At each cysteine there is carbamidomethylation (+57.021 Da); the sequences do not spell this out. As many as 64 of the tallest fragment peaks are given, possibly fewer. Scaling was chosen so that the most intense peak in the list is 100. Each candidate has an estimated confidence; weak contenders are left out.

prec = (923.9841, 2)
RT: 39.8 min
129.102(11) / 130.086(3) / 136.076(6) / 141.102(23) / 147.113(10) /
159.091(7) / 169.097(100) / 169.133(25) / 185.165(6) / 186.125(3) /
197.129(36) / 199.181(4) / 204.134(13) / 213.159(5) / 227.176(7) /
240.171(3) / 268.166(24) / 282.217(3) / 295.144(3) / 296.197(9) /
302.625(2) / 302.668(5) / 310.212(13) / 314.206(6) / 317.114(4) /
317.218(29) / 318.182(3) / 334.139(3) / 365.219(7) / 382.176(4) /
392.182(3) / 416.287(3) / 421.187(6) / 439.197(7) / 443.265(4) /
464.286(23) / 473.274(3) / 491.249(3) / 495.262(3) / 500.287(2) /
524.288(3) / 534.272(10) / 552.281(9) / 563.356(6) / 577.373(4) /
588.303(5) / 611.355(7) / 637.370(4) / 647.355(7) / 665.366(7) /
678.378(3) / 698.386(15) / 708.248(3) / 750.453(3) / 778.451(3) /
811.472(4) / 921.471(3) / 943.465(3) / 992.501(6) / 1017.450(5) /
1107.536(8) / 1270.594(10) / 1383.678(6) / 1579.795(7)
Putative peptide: PAVPVIYDANEDFVIGK, confident
Mods: none
Calculated mass: 1845.9513 Da
Precursor mass error: +1.3 ppm
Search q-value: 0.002
Precursor neutral mass: 1845.954 Da
Marked peaks: {"169.097": "b2", "197.129": "int(VP)", "317.218": "y3", "169.133": "int(VP-CO)", "268.166": "b3", "141.102": "a2", "464.286": "b5", "310.212": "int(PVI)", "204.134": "y2", "129.102": "y1-H2O", "1270.594": "y11", "147.113": "y1", "296.197": "int(VPV)", "1107.536": "y10", "365.219": "b4", "1579.795": "y14", "992.501": "y9", "136.076": "immonium Y", "185.165": "int(VI-CO)", "1383.678": "y12", "563.356": "y5", "588.303": "int(PVIYD)", "213.159": "int(VI)", "577.373": "b6", "392.182": "int(IYD)", "921.471": "y8", "186.125": "y2-H2O", "240.171": "a3", "416.287": "y4", "473.274": "int(PVIY)", "491.249": "int(VIYD)", "130.086": "y1-NH3", "678.378": "y6"}

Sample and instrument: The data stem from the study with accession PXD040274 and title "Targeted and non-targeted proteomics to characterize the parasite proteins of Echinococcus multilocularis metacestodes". The material is from Echinococcus multilocularis. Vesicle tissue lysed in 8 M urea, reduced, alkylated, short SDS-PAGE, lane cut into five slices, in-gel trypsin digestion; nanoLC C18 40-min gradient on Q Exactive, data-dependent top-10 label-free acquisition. Conditions of this sample: material: metacestode vesicle tissue; method: nanoLC C18, Q Exactive, data-dependent label-free. The digest was prepared with trypsin. Spectra were acquired by HCD fragmentation.